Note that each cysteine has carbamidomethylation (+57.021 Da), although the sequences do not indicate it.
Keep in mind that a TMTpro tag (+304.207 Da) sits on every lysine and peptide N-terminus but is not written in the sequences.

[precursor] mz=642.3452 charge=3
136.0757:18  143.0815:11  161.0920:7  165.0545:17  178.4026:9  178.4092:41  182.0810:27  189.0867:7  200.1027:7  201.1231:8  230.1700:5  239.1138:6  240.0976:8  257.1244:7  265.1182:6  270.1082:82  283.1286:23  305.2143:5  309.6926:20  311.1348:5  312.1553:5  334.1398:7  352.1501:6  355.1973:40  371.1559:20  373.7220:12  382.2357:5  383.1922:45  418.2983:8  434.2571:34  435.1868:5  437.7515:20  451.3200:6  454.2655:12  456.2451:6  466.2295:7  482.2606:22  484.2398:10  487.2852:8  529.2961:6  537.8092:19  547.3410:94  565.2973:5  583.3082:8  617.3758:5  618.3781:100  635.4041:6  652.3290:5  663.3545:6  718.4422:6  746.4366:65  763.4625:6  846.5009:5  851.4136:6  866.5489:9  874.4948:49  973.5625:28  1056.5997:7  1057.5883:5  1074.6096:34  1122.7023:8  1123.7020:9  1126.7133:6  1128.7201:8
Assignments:
182.0810: y1 +Y
283.1286: y2 +T
851.4136: y8
434.2571: b1 +E
547.3410: b2 +L
618.3781: b3 +A
746.4366: b4 +Q
874.4948: b5 +Q
973.5625: b6 +V
1074.6096: b7 +T
265.1182: y2-H2O
352.1501: y3-H2O
1056.5997: b7-H2O
1057.5883: b7-NH3
718.4422: a4
846.5009: a5
161.0920: internal-ST-CO
189.0867: internal-ST
200.1027: internal-AQ
201.1231: internal-VT
257.1244: internal-QQ
270.1082: internal-PGD
355.1973: internal-VTPG
371.1559: internal-TPGD
383.1922: internal-PGDI
482.2606: internal-PGDIV
136.0757: immonium Y
305.2143: intact tag
Top candidate: ELAQQVTPGDIVSTY [confident]
Theoretical neutral mass: 1924.0114 Da
Bond coverage: 9 of 14
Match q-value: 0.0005
Measured neutral mass: 1924.014 Da
Cleavage: one end was not made by the enzyme
Order not shown by the fragments: P8-S13

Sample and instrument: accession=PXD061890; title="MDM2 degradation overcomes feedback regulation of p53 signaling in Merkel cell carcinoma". The origin of the sample is Homo sapiens. Peptides were produced with trypsin as the protease. Acquisition details: instrument Orbitrap Fusion Lumos, fragmentation HCD.